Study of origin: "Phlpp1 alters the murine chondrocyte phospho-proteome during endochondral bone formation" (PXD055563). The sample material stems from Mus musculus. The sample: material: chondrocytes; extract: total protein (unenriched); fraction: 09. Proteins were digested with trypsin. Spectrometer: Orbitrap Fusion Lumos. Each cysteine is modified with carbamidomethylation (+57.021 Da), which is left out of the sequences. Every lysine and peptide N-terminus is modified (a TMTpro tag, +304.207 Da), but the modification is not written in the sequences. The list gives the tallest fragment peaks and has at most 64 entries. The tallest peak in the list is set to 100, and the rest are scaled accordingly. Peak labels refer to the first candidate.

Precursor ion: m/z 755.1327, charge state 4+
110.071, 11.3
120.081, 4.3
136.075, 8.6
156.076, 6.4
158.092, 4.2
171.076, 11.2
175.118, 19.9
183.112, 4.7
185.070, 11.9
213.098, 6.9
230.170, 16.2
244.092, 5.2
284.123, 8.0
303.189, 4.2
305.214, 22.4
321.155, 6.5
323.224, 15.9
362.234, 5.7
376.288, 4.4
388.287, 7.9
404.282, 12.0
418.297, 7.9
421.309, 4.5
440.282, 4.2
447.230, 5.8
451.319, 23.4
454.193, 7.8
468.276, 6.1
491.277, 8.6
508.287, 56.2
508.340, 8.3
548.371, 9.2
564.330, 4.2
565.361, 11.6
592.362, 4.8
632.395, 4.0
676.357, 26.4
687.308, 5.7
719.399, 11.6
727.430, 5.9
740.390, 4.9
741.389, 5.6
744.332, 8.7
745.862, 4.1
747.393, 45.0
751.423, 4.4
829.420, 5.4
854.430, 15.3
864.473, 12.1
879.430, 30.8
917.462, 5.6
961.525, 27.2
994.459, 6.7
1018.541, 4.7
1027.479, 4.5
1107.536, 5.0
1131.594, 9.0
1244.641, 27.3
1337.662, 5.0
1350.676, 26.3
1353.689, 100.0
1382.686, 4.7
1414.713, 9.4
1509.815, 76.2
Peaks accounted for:
451.32,y1
508.34,y2
565.36,y3
751.42,y5
864.47,y6
961.53,y7
1018.54,y8
1131.59,y9
1244.64,y10
1414.71,y12
362.23,b1
491.28,b2
676.36,b4
747.39,b5
917.46,b7
719.40,a5
244.09,GEG internal
284.12,P[Oxidation]GP[Oxidation] internal
454.19,P[Oxidation]GP[Oxidation]P[Oxidation]G internal
120.08,Imm-F
305.21,tag ion
Best candidate: GEQGAP[Oxidation]GPSGFQGLP[Oxidation]GP[Oxidation]P[Oxidation]GPP[Oxidation]GEGGK
Assignment confidence: favoured, 70%
Next best: none of these - outside chance, 30%
Precursor neutral mass: 3016.502 Da